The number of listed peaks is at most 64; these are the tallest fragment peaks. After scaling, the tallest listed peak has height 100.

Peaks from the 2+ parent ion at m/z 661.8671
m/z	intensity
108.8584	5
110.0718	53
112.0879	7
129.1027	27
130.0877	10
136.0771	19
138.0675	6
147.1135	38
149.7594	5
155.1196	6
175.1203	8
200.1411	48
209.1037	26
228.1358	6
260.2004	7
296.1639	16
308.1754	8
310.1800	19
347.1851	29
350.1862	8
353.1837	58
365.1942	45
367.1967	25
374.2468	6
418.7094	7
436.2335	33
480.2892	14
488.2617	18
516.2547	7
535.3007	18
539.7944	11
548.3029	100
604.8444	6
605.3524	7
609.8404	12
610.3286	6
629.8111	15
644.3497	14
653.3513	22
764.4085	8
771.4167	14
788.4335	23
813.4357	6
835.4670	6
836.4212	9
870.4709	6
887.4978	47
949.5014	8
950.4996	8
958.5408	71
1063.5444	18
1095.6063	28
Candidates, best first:
- NIHAVQTANNIK (almost certain)
Modifications: none
Formula: C56H95N19O18
Intensity explained: 70%
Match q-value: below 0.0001
From protein: Type III restriction enzyme, res subunit (DEACI_1511, A0A8S0W2P7)
Neutral mass: 1321.720 Da
Assignments:
108.8584	5	?
110.0718	53	H immonium
112.0879	7	?
129.1027	27	y1-H2O
130.0877	10	y1-NH3
136.0771	19	?
138.0675	6	?
147.1135	38	y1
149.7594	5	?
155.1196	6	?
175.1203	8	?
200.1411	48	a2
209.1037	26	int. HA
228.1358	6	b2
260.2004	7	y2
296.1639	16	?
308.1754	8	int. HAV
310.1800	19	?
347.1851	29	b3-H2O
350.1862	8	?
353.1837	58	?
365.1942	45	b3
367.1967	25	?
374.2468	6	y3
418.7094	7	?
436.2335	33	b4
480.2892	14	?
488.2617	18	?
516.2547	7	?
535.3007	18	b5
539.7944	11	y10-NH3^2
548.3029	100	y10^2
604.8444	6	y11^2
605.3524	7	?
609.8404	12	?
610.3286	6	?
629.8111	15	?
644.3497	14	?
653.3513	22	precursor-NH3^2
764.4085	8	b7
771.4167	14	y7-NH3
788.4335	23	y7
813.4357	6	?
835.4670	6	?
836.4212	9	?
870.4709	6	y8-NH3
887.4978	47	y8
949.5014	8	b9
950.4996	8	b9 isotope
958.5408	71	y9
1063.5444	18	b10
1095.6063	28	y10

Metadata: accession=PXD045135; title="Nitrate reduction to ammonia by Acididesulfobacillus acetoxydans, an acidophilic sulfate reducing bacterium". Sample origin: Acididesulfobacillus acetoxydans. Experimental condition: strain: DSM 29876; material: cells; medium: anoxic basal medium with glycerol and yeast extract; time: mid-exponential phase; treatment: nitrate as electron acceptor (20 mM nitrate). Protease for the digest: trypsin. Acquisition details: instrument Orbitrap Exploris 480, fragmentation HCD.